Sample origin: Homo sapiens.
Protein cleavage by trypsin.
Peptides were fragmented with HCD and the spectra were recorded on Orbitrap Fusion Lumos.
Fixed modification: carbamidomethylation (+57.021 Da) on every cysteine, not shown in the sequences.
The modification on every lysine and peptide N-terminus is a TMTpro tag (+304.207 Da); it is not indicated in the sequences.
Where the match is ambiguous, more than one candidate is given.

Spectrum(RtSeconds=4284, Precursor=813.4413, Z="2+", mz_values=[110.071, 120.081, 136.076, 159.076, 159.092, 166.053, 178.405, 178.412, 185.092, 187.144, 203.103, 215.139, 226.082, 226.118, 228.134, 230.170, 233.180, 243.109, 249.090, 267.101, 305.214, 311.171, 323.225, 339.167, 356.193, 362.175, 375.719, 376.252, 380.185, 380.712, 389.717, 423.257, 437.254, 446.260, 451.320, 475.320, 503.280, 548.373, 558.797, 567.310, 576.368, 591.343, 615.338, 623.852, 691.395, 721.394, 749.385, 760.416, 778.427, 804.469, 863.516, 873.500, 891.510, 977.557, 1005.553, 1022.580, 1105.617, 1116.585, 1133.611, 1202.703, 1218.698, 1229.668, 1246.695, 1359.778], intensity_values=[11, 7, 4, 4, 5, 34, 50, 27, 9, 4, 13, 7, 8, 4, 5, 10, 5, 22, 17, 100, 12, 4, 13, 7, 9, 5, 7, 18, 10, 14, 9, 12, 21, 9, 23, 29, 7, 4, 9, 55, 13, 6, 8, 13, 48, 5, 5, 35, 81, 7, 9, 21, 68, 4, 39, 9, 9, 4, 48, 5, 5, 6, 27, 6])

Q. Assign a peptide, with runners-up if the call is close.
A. AVTDSINQLITM[+15.9949]
Confidence: confident, 99%

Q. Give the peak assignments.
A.
267.101,y2
778.427,b5
891.510,b6
1133.611,b8
691.395,b4
1005.553,b7
760.416,b5-H2O
166.053,y1
475.320,b2
1246.695,b9
243.109,int NQ
873.500,b6-H2O
376.252,b1
249.090,y2-H2O
576.368,b3
203.103,y2-CH4SO
305.214,intact tag
380.185,y3
863.516,a6
1105.617,a8
356.193,int INQ
215.139,int IT
1359.778,b10
1229.668,b9-NH3
1218.698,a9
228.134,int IN
362.175,y3-H2O
1116.585,b8-NH3
548.373,a3
977.557,a7
187.144,int IT-CO

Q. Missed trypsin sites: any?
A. Missed cleavages: none.

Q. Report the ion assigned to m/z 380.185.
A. m/z 380.185 is labelled y3, which refers to the last 3 residues (ITM), charge 1+.

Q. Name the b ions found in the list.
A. b1, b2, b3, b4, b5, b6, b7, b8, b9 and b10.